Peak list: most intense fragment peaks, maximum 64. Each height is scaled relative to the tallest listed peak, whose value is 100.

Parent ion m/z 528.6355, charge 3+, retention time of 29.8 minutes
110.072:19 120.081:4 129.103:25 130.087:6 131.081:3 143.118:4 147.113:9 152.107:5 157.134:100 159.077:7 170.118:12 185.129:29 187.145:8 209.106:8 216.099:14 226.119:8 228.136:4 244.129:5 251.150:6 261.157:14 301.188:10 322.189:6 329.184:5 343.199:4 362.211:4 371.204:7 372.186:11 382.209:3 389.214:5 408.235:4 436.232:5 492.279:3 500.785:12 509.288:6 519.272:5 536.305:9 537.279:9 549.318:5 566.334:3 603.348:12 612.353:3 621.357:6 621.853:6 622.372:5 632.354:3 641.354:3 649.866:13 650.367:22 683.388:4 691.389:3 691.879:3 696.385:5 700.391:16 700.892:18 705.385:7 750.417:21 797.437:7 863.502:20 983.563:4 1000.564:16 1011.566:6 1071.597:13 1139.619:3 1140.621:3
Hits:
* ALTGGIAHLFK(hib)QNK | 90%
Modified residues: hydroxyisobutyrylation on K11
Theoretical neutral mass: 1582.8831 Da
Precursor error: +1.0 ppm
Matched intensity: 76%
Cleavages seen: 11 of 13
Protein's organism: Mus musculus
Order taken from the database: A1-L2, G5-I6
Marked peaks: 110.072 Imm-H | 120.081 Imm-F | 129.103 y1-H2O | 130.087 y1-NH3 | 131.081 y2++ | 147.113 y1 | 157.134 a2 | 159.077 internal TG | 185.129 b2 | 209.106 internal AH | 216.099 internal TGG | 228.136 internal GGI | 244.129 y2-NH3 | 251.150 internal HL | 261.157 y2 | 322.189 internal IAH | 329.184 internal LTGG | 343.199 b4 | 362.211 internal FK(hib) | 371.204 y3-H2O | 372.186 y3-NH3 | 382.209 b5-H2O | 389.214 y3 | 500.785 y7++ | 536.305 y8++ | 566.334 b7-H2O | 603.348 y4 | 612.353 internal HLFK(hib) | 621.357 y10++ | 621.853 y10++ 13C | 641.354 y11-NH3++ | 649.866 y11++ | 691.389 y12-H2O++ | 691.879 y12-NH3++ | 700.391 y12++ | 700.892 y12++ 13C | 750.417 y5 | 863.502 y6 | 1000.564 y7 | 1071.597 y8

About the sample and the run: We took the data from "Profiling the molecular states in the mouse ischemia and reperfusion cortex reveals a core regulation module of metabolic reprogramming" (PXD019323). Sample from Mus musculus. Digestion: trypsin. MS instrument: Q Exactive Plus | fragmentation: HCD.